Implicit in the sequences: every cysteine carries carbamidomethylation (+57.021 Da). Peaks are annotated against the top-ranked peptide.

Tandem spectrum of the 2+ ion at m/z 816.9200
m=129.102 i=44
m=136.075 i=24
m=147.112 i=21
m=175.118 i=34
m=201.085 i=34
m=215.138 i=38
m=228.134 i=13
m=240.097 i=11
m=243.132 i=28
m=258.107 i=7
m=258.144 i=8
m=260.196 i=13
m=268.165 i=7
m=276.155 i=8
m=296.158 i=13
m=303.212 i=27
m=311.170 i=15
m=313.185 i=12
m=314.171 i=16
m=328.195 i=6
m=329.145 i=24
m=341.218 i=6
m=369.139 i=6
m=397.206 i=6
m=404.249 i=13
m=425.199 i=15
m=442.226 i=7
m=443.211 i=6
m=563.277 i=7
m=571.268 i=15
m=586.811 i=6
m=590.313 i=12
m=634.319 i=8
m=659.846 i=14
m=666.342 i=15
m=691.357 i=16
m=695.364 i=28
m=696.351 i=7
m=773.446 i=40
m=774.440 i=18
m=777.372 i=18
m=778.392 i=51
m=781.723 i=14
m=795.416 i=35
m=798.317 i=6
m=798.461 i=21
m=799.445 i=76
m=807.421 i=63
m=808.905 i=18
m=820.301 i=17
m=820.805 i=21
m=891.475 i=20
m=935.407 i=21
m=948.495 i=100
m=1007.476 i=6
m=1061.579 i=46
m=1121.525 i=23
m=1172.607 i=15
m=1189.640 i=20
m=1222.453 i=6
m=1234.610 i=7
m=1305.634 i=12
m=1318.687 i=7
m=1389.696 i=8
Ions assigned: y(1) at 147.11, y(2) at 276.16, y(3) at 404.25, y(5) at 590.31, y(6) at 691.36, y(7) at 778.39, y(8) at 891.48, y(9) at 948.50, y(10) at 1061.58, y(11) at 1189.64, y(12) at 1318.69, y(12)++ at 659.85, y(13)++ at 695.36, b(2) at 243.13, b(3) at 314.17, b(4) at 443.21, b(5) at 571.27, y(1)-H2O at 129.10, y(2)-H2O at 258.14, y(11)-NH3 at 1172.61, y(11)-NH3++ at 586.81, b(3)-H2O at 296.16, b(4)-H2O at 425.20, b(6)-H2O at 666.34, a(2) at 215.14, precursor-H2O++ at 807.42, int. AE at 201.09, int. EQ-H2O at 240.10, int. EQ at 258.11, int. AEQ at 329.15, int. LAEQ at 442.23
Peptide call: ELAEQLGLSTGEKEK selected as M+1
Conf.: very likely, 90%
PTMs: none
Monoisotopic mass: 1630.8414 Da
Matched intensity: 56%
Bonds covered: 12 of 14
Source protein: Eukaryotic translation initiation factor 3 subunit G (EIF3G, O75821)
Location: 181-195
Organism: Homo sapiens
Observed mass: 1631.825 Da (M+1 peak)

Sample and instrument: Taxonomy: Homo sapiens. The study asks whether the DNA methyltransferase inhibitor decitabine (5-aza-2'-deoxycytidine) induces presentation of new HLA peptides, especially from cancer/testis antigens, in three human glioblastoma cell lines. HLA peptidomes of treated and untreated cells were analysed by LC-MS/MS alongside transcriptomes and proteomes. The sample: material: glioblastoma cell line cells. Dissociation method: HCD.